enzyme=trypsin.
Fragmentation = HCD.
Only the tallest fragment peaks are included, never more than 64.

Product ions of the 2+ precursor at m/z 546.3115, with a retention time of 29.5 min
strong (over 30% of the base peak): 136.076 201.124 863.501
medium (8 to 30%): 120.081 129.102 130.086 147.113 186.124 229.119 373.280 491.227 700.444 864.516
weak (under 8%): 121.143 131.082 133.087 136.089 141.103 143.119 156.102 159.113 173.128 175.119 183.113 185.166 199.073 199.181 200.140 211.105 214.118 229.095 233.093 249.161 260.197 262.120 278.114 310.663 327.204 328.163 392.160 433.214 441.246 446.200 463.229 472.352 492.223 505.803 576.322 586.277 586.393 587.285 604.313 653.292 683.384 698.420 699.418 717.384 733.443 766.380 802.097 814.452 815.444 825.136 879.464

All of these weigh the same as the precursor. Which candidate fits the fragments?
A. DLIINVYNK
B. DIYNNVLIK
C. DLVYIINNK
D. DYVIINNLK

Option B: DIYNNVLIK.

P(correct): 0.99
Peak labels: 129.102 -> y1-H2O, 130.086 -> y1-NH3, 136.076 -> Y immonium, 147.113 -> y1, 186.124 -> NV-CO internal, 201.124 -> a2, 211.105 -> b2-H2O, 214.118 -> NV internal, 229.095 -> NN internal, 229.119 -> b2, 260.197 -> y2, 278.114 -> YN internal, 327.204 -> NVL internal, 328.163 -> NNV internal, 373.280 -> y3, 392.160 -> YNN internal, 441.246 -> NNVL internal, 472.352 -> y4, 491.227 -> YNNV internal, 586.393 -> y5, 700.444 -> y6, 863.501 -> y7